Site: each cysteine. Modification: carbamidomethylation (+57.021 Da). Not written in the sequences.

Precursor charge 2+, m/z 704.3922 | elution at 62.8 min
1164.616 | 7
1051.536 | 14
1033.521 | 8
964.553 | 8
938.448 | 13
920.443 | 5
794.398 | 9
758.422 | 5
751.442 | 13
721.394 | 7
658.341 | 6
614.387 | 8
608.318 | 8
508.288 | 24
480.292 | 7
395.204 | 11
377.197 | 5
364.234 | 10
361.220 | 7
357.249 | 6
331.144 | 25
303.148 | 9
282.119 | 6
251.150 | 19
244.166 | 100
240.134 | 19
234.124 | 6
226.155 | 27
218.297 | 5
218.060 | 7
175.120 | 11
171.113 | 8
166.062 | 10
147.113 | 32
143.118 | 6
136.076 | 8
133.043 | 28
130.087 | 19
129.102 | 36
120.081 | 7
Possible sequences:
#1 LGCLNVHGSLLPK	0.99
PTMs: only the fixed ones | Mass error: -0.4 ppm | Explained intensity: 71% | Bond coverage: 9 of 12 | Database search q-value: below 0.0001 | Residues whose order the peaks leave open: L1-G2, N5-V6, G8-S9
Assigned peaks: y1-H2O = 129.102, y1-NH3 = 130.087, imm(C(cam)) = 133.043, a2 = 143.118, y1 = 147.113, b2 = 171.113, GC internal = 218.060, y2-H2O = 226.155, y2 = 244.166, HGS internal = 282.119, a3 = 303.148, b3 = 331.144, y3 = 357.249, HGSL internal = 395.204, y6 = 614.387, y7 = 751.442, b7 = 794.398, b9-H2O = 920.443, b9 = 938.448, y9 = 964.553, b10-H2O = 1033.521, b10 = 1051.536, b11 = 1164.616

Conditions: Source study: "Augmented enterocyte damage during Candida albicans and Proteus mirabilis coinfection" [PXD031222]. The study's record names Candida albicans and Proteus mirabilis HI4320. Sample conditions: strain: HI4320; medium: KBM cell culture medium; treatment: none (unconditioned medium); time: 5 h. Protein digestion was performed with trypsin. Acquisition was done on Q Exactive HF.